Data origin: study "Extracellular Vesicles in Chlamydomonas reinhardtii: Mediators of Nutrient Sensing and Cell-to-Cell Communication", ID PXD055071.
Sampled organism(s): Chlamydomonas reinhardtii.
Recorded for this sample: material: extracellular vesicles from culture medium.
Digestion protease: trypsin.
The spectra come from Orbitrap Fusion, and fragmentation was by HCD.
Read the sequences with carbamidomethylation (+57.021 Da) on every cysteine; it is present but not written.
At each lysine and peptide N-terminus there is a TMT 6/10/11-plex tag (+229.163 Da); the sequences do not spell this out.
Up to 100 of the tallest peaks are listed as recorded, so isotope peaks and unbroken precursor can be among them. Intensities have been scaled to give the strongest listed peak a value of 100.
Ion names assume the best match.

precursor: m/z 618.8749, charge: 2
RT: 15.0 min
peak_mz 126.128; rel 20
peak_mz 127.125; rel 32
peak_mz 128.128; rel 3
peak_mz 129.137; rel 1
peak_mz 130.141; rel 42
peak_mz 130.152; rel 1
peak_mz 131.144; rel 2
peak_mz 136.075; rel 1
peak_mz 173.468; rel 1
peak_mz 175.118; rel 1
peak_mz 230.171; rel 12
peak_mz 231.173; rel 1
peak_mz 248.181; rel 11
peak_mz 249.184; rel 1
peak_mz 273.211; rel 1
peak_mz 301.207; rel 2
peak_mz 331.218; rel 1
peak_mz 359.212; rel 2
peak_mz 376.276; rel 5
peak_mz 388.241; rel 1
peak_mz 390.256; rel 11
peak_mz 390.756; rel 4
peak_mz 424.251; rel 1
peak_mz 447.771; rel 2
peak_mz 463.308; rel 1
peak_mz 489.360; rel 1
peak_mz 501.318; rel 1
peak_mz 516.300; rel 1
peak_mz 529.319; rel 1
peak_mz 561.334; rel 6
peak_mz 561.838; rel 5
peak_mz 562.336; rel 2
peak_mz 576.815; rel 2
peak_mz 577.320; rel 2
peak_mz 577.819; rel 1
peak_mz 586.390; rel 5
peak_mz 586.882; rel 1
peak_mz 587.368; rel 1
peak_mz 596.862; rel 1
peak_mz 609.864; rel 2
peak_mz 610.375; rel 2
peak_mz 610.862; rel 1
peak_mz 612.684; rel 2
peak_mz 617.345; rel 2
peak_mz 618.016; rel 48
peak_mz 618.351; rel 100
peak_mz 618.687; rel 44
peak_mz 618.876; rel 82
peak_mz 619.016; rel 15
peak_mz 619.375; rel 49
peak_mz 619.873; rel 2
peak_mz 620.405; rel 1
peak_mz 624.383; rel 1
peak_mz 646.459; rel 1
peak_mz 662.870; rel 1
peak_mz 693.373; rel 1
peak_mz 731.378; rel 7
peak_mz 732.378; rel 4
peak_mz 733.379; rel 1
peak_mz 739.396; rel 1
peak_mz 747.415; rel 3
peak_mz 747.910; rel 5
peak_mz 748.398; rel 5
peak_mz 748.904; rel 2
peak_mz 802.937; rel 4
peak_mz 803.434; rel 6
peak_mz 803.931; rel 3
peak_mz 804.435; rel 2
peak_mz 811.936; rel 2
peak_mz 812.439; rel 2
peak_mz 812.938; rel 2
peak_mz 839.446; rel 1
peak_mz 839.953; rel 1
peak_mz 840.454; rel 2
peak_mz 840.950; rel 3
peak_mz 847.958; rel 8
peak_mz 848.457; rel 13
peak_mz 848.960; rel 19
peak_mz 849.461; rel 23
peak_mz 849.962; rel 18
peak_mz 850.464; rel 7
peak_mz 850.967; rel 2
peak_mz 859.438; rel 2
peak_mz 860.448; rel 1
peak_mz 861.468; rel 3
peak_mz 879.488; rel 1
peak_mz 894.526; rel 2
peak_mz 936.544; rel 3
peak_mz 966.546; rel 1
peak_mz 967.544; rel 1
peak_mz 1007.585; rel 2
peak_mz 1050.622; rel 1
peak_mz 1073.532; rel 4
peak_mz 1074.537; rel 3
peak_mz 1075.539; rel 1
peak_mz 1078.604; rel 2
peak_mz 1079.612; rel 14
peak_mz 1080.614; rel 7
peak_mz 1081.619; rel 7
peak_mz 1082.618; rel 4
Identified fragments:
- 376.28: y1 +K
- 489.36: y2 +L
- 936.54: y6
- 301.21: b1 +A
- 388.24: b2 +S
- 516.30: b3 +Q
- 748.40: b5 +TM
- 861.47: b6 +L
- 273.21: a1
- 609.86: prec-H2O(2+)
- 618.88: prec(2+)
- 230.17: whole tag
- 126.13: reporter
- 127.13: reporter
- 128.13: reporter
- 129.14: reporter
- 130.14: reporter
- 131.14: reporter
- 231.17: whole tag+i
- 619.38: prec(2+)+i
- 619.87: prec(2+)+2i
Possible peptides:
1. ASQTMLK (0.90)
Modifications: only the fixed ones
Formula: C48[13C]8H99N11[15N]2O15S
Monoisotopic mass: 1235.7313 Da
Precursor mass error: +3.2 ppm
Matched intensity: 36%
Bond coverage: 5 of 6
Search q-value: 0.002
Taxon: Chlamydomonas reinhardtii
Measured neutral mass: 1235.735 Da
Order not fixed by the main ion series: T4-M5